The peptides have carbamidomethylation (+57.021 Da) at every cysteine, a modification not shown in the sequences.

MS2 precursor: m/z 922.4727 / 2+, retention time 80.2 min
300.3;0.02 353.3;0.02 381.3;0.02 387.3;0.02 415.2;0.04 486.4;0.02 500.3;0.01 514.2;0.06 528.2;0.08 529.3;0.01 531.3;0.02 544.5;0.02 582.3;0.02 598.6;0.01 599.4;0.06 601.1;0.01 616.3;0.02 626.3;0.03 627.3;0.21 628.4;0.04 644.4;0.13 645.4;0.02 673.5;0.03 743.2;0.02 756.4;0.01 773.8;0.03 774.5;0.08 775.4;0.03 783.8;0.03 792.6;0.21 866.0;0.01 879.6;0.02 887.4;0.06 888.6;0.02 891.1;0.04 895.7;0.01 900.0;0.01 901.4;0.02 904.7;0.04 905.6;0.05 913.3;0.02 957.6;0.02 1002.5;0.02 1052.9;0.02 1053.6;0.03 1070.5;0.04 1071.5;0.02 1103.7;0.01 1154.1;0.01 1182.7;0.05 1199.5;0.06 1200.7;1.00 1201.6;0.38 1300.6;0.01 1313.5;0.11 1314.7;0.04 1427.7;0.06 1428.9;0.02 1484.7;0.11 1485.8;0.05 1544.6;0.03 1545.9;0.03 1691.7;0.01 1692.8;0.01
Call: LFVGNLPTDITEEDFK(+6) - very high, 99%
Modifications: a heavy SILAC label on K16 | Precursor mass error: -2.1 ppm | Taxon: Mus musculus | Residues the ladder does not order: L1-F2, P7-T8, F15-K16
Annotation:
300.3;0.02 [?] 353.3;0.02 [?] 381.3;0.02 [?] 387.3;0.02 [?] 415.2;0.04 [y3] 486.4;0.02 [?] 500.3;0.01 [?] 514.2;0.06 [b5-NH3] 528.2;0.08 [?] 529.3;0.01 [?] 531.3;0.02 [?] 544.5;0.02 [y4] 582.3;0.02 [?] 598.6;0.01 [?] 599.4;0.06 [?] 601.1;0.01 [?] 616.3;0.02 [?] 626.3;0.03 [b6-H2O] 627.3;0.21 [b6-NH3] 628.4;0.04 [b6-NH3 isotope] 644.4;0.13 [b6] 645.4;0.02 [b6 isotope] 673.5;0.03 [y5] 743.2;0.02 [?] 756.4;0.01 [?] 773.8;0.03 [?] 774.5;0.08 [y6] 775.4;0.03 [y6 isotope] 783.8;0.03 [?] 792.6;0.21 [y14++] 866.0;0.01 [?] 879.6;0.02 [?] 887.4;0.06 [y7] 888.6;0.02 [?] 891.1;0.04 [?] 895.7;0.01 [?] 900.0;0.01 [?] 901.4;0.02 [?] 904.7;0.04 [?] 905.6;0.05 [?] 913.3;0.02 [?] 957.6;0.02 [b9] 1002.5;0.02 [y8] 1052.9;0.02 [?] 1053.6;0.03 [b10-NH3] 1070.5;0.04 [b10] 1071.5;0.02 [b10 isotope] 1103.7;0.01 [?] 1154.1;0.01 [?] 1182.7;0.05 [y10-H2O] 1199.5;0.06 [?] 1200.7;1.00 [y10] 1201.6;0.38 [y10 isotope] 1300.6;0.01 [?] 1313.5;0.11 [y11] 1314.7;0.04 [?] 1427.7;0.06 [y12] 1428.9;0.02 [y12 isotope] 1484.7;0.11 [y13] 1485.8;0.05 [y13 isotope] 1544.6;0.03 [b14] 1545.9;0.03 [?] 1691.7;0.01 [?] 1692.8;0.01 [?]

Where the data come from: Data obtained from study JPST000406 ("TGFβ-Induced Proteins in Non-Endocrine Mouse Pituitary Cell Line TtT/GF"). The origin of the sample is Mus musculus. TtT/GF cells SILAC-labelled (light Arg/Lys vs 13C6 Arg/Lys); vehicle (light) mixed with TGFβ or SB431542 (heavy) samples; proteins fractionated into about 24 fractions; LC-MS/MS on LTQ Orbitrap. Experimental condition: strain: TtT/GF; material: cultured cells; silac mix: vehicle (light) and SB431542 TGFβ receptor I inhibitor (heavy); fraction: fraction 2. Digestion protease: trypsin. The peptides were measured on LTQ Orbitrap. Fragment tolerance: 0.5 m/z.